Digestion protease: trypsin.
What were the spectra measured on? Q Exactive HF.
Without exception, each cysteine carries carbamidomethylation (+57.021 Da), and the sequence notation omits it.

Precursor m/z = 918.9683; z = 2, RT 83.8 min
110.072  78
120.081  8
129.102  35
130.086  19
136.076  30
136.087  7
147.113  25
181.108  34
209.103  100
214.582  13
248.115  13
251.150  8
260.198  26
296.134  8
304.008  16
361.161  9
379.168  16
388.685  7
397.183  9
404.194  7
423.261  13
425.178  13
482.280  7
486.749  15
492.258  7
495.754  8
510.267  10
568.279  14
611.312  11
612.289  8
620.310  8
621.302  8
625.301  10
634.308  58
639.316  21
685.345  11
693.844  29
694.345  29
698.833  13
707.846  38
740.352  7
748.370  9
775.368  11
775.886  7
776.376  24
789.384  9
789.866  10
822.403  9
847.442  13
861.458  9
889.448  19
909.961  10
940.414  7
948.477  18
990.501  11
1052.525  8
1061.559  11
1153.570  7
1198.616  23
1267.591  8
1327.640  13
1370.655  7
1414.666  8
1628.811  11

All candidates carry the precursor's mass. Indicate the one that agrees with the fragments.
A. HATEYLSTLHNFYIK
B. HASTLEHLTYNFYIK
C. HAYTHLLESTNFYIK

Select B (HASTLEHLTYNFYIK).

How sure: firm
Fragment ions: 110.07 [Imm-H]; 120.08 [Imm-F]; 129.10 [y1-H2O]; 130.09 [y1-NH3]; 136.08 [Imm-Y]; 147.11 [y1]; 181.11 [a2]; 209.10 [b2]; 251.15 [internal HL]; 260.20 [y2]; 296.13 [b3]; 379.17 [b4-H2O]; 388.69 [b7^2+]; 397.18 [b4]; 423.26 [y3]; 486.75 [b9-H2O^2+]; 492.26 [b5-H2O]; 495.75 [b9^2+]; 510.27 [b5]; 568.28 [b10-H2O^2+]; 611.31 [a6]; 621.30 [b6-H2O]; 625.30 [b11-H2O^2+]; 634.31 [b11^2+]; 639.32 [b6]; 698.83 [b12-H2O^2+]; 707.85 [b12^2+]; 748.37 [a7]; 776.38 [b7]; 789.38 [b13^2+]; 847.44 [y6]; 861.46 [a8]; 889.45 [b8]; 909.96 [parent-H2O^2+]; 948.48 [y7]; 990.50 [b9]; 1061.56 [y8]; 1153.57 [b10]; 1198.62 [y9]; 1267.59 [b11]; 1414.67 [b12]; 1628.81 [y13]